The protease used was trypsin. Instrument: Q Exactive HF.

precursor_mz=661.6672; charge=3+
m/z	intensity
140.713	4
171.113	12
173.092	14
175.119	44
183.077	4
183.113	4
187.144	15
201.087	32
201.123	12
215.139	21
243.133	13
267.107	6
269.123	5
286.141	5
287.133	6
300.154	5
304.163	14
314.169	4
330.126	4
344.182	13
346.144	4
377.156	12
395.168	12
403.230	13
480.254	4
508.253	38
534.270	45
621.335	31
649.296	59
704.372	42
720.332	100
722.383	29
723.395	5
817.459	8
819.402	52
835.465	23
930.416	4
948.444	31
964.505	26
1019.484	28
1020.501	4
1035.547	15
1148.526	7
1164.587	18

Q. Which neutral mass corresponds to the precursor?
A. It comes to 1981.980 Da, via (m/z − 1.00728) × 3.

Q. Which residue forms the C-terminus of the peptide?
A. Arginine, R.

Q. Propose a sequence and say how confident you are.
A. HEQIITLEAEVADMVER - near certain

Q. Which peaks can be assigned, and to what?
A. {"175.119": "y1", "304.163": "y2", "403.230": "y3", "534.270": "y4", "649.296": "y5", "720.332": "y6", "819.402": "y7", "948.444": "y8", "1019.484": "y9", "1148.526": "y10", "267.107": "b2", "395.168": "b3", "508.253": "b4", "621.335": "b5", "722.383": "b6", "835.465": "b7", "964.505": "b8", "1035.547": "b9", "1164.587": "b10", "287.133": "y2-17", "377.156": "b3-18", "704.372": "b6-18", "817.459": "b7-18", "480.254": "a4", "171.113": "VA internal", "173.092": "EA-28 internal", "183.077": "EA-18 internal", "187.144": "IT-28 internal", "201.087": "EA internal", "215.139": "IT internal", "243.133": "LE internal", "286.141": "VAD internal", "300.154": "AEV internal", "314.169": "LEA internal", "330.126": "EAE internal", "344.182": "TLE internal", "346.144": "DMV internal"}

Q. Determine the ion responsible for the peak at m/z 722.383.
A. The annotation at m/z 722.383 is b6, which stands for the first 6 residues (HEQIIT), charge 1+.

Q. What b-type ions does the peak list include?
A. b2, b3, b4, b5, b6, b7, b8, b9 and b10.